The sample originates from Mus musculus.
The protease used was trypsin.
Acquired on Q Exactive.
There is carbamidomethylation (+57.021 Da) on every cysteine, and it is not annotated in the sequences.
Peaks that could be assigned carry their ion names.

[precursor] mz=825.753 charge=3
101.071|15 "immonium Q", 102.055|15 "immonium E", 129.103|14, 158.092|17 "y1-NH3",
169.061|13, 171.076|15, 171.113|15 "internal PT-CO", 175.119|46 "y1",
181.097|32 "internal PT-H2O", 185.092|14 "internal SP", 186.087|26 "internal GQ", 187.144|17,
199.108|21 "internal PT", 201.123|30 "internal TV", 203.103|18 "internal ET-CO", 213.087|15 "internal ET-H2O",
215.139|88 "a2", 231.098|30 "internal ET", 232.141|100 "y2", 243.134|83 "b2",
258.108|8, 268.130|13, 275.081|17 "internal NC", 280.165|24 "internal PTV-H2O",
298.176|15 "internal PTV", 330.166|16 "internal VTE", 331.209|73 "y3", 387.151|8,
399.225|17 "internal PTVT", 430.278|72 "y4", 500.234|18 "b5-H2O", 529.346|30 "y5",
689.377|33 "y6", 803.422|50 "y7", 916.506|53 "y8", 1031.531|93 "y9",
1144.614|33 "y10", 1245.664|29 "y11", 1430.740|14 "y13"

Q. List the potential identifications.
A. IETSSPTVTEGQTLDLNCVVVGR (confidence 0.99)

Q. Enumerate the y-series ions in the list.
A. y1, y2, y3, y4, y5, y6, y7, y8, y9, y10, y11 and y13.

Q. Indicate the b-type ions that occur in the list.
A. b2.